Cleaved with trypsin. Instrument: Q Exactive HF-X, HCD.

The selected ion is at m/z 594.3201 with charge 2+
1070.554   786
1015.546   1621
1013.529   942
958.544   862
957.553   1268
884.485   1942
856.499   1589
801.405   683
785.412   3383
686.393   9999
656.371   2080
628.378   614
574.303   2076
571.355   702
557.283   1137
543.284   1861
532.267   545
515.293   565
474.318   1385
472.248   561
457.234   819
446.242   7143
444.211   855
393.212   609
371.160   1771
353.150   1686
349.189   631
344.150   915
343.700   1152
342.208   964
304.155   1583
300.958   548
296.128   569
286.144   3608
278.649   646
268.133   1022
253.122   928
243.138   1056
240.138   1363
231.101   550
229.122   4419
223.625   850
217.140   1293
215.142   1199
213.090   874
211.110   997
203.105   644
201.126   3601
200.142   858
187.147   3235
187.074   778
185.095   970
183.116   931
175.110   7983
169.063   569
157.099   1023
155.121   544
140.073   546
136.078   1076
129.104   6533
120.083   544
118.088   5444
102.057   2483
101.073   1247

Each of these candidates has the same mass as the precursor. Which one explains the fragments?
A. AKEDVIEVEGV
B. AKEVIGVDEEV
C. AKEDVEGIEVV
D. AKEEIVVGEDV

Answer: A, AKEDVIEVEGV.

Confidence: 99%
Peaks accounted for: 175.110 = y(2), 118.088 = y(1), 286.144 = y(3)-H2O, 785.412 = b(7), 102.057 = imm. E, 656.371 = b(6), 884.485 = b(8), 543.284 = b(5), 304.155 = y(3), 157.099 = y(2)-H2O, 342.208 = internal VIE, 1013.529 = b(9), 183.116 = b(2)-NH3, 344.150 = internal EDV, 200.142 = b(2), 444.211 = b(4), 457.234 = internal EDVI, 1070.554 = b(10), 628.378 = a(6), 393.212 = b(7)^2, 515.293 = a(5), 472.248 = internal KEDV, 532.267 = y(5)